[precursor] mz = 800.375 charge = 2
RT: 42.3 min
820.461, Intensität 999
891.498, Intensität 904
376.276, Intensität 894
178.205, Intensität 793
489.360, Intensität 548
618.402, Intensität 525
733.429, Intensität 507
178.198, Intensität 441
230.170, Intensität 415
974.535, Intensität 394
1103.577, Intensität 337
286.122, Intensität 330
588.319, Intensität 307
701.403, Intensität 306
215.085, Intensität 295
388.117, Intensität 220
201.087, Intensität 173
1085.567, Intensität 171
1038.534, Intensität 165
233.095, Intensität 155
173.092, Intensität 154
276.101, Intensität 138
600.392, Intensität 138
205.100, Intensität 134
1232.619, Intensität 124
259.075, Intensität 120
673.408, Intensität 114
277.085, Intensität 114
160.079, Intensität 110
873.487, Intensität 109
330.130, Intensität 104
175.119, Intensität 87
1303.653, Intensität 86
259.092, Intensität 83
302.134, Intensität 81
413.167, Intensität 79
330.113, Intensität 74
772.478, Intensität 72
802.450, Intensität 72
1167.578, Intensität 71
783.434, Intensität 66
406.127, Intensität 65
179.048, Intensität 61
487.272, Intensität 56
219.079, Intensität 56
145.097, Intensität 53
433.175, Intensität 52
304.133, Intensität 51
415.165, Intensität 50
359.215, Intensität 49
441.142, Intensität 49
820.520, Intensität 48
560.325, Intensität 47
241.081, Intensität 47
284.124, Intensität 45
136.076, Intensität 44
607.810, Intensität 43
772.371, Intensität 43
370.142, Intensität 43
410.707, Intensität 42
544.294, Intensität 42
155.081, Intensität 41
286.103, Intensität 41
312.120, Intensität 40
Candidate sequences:
1. MTAEEM[Oxidation]ASDELK[TMT6plex]: near certain
Modified residues: oxidation on M6 and a TMT 6/10/11-plex tag on K12 | Calculated monoisotopic mass: 1598.7371 Da | Intensity explained: 72% | Protein: Transcription elongation factor A protein 1 (Tcea1, P10711) | Residues: 223-234 | Organism: Mus musculus | Measured neutral mass: 1598.735 Da | Residues whose order the peaks leave open: M1-T2
Fragment ions: 145.097 internal TA-CO; 155.081 internal TA-H2O; 173.092 internal TA; 201.087 internal AE; 205.100 a2; 215.085 b2-H2O; 219.079 internal M[Oxidation]A; 230.170 whole tag; 233.095 b2; 241.081 internal EE-H2O; 259.075 internal EM[Oxidation]-H2O; 259.092 internal EE; 277.085 internal EM[Oxidation]; 284.124 internal TAE-H2O; 286.122 b3-H2O; 302.134 internal TAE; 304.133 b3; 312.120 internal AEE-H2O; 330.130 internal AEE; 376.276 y1; 388.117 internal EEM[Oxidation]-H2O; 406.127 internal EEM[Oxidation]; 415.165 b4-H2O; 433.175 b4; 489.360 y2; 600.392 y3-H2O; 618.402 y3; 733.429 y4; 802.450 y5-H2O; 820.461 y5; 873.487 y6-H2O; 891.498 y6; 974.535 y7-CH4SO; 1038.534 y7; 1103.577 y8-CH4SO; 1167.578 y8; 1232.619 y9-CH4SO; 1303.653 y10-CH4SO

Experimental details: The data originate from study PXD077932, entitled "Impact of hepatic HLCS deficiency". The sample was prepared from Mus musculus. Sample conditions: run type: fraction series; material: liver; genotype: Hlcs floxed; time: 24 h fasted; tmt mix: eGFP-injected control and iCre-injected Hlcs liver knockout; fraction: 20. The proteins had been digested by trypsin. Acquisition details: instrument Orbitrap Fusion Lumos, fragmentation HCD.